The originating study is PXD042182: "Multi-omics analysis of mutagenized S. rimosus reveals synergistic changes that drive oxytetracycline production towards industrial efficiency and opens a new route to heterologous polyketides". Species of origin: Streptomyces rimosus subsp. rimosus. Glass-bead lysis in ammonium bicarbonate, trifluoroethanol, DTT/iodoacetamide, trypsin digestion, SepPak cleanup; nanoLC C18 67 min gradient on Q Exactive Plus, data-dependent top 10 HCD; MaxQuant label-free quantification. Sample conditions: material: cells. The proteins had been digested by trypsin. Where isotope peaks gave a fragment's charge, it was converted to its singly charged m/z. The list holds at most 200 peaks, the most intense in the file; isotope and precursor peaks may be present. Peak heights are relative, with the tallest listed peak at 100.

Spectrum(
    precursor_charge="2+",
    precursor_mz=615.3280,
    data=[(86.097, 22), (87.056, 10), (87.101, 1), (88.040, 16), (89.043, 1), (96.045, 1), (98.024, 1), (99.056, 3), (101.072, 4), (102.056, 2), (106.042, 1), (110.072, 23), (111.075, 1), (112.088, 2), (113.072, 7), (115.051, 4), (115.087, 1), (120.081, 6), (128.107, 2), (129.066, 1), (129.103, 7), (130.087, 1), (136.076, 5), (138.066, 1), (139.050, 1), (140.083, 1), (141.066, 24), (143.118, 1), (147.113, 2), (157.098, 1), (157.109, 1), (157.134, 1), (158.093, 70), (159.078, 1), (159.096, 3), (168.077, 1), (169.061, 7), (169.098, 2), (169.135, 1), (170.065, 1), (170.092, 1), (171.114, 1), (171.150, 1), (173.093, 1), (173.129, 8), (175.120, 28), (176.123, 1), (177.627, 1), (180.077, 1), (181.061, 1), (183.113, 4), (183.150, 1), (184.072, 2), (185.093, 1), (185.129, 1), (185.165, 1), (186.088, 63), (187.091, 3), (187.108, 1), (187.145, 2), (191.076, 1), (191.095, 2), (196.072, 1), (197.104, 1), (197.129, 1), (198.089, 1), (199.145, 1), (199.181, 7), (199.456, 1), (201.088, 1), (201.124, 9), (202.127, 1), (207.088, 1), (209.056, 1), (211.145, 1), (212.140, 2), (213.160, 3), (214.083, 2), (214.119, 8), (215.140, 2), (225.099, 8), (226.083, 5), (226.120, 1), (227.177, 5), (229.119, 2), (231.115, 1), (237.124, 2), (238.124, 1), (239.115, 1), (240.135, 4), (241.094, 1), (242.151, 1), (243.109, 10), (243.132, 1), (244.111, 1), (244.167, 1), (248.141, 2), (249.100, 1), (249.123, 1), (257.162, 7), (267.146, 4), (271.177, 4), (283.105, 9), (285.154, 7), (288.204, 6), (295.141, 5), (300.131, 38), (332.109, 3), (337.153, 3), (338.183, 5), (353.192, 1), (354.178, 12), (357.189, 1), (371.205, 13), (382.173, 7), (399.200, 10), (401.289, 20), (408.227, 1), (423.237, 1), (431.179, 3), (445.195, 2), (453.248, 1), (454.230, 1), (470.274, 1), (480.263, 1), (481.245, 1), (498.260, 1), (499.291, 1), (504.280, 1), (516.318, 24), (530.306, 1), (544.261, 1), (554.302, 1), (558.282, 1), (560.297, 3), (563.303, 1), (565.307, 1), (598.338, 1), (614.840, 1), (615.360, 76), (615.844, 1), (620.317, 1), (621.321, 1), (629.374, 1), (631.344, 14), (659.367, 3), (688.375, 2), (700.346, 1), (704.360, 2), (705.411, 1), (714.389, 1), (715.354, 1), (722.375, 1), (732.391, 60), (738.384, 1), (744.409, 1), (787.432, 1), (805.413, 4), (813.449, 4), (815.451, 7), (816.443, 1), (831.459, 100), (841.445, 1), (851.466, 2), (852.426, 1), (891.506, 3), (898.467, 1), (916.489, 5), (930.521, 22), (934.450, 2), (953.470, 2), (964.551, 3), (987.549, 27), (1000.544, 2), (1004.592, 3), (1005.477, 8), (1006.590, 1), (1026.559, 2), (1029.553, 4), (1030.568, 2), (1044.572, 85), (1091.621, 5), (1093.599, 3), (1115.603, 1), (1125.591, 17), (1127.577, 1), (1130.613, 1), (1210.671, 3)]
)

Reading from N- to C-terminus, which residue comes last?
Residue: arginine (R).

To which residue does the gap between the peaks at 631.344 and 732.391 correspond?
The gap comes to 101.047. The residue that fits is threonine (T), residue mass 101.048.

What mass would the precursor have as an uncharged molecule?
Computed: 1228.641 Da. Method: (m/z − 1.00728) × 2.

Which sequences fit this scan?
1) NAGGVVTDDIIR (99%)

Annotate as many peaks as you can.
175.120 y1, 288.204 y2, 401.289 y3, 516.318 y4, 631.344 y5, 732.391 y6, 831.459 y7, 930.521 y8, 987.549 y9, 1044.572 y10, 1115.603 y11, 186.088 b2, 243.109 b3, 300.131 b4, 399.200 b5, 157.109 y1-18, 271.177 y2-17, 499.291 y4-17, 813.449 y7-18, 1026.559 y10-18, 168.077 b2-18, 169.061 b2-17, 225.099 b3-18, 226.083 b3-17, 283.105 b4-17, 382.173 b5-17, 480.263 b6-18, 481.245 b6-17, 87.056 a1, 158.093 a2, 371.205 a5, 101.072 int AG-28, 115.051 int GG, 129.066 int AG, 129.103 int GV-28, 157.098 int GV, 171.150 int VV-28, 173.129 int VT-28, 183.113 int VT-18, 199.145 int VV, 199.181 int II-28, 201.124 int VT, 214.119 int GGV, 227.177 int II, 229.119 int DI, 285.154 int AGGV, 332.109 int TDD, 431.179 int VTDD, 445.195 int TDDI, 86.097 Imm-L/I, 88.040 Imm-D, 112.088 Imm-R-17, 87.101 Imm-L/I isotope, 89.043 Imm-D isotope, 159.096 a2 isotope, 170.065 b2-17 isotope, 176.123 y1 isotope, 187.091 b2 isotope, 202.127 int VT isotope, 244.111 b3 isotope